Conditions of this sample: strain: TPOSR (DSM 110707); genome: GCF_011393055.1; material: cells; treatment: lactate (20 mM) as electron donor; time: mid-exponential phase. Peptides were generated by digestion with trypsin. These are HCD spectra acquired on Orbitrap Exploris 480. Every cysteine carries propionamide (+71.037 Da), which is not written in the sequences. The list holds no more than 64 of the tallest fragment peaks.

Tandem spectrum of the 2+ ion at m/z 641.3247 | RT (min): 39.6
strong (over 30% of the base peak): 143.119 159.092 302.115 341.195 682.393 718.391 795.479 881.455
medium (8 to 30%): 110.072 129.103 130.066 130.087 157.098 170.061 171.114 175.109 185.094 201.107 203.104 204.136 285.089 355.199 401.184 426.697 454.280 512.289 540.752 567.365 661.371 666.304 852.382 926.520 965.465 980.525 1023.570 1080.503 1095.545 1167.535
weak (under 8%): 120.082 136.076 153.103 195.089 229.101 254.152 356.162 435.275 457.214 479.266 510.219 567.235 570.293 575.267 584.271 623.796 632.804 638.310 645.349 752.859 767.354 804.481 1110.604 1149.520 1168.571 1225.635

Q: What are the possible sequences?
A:
* WDVYGPELFR - 0.90

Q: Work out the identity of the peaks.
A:
120.082 → imm(F)
136.076 → imm(Y)
159.092 → imm(W)
302.115 → b(2)
401.184 → b(3)
435.275 → y(3)
632.804 → parent-NH3++
661.371 → y(5)
718.391 → y(6)
881.455 → y(7)
980.525 → y(8)
1095.545 → y(9)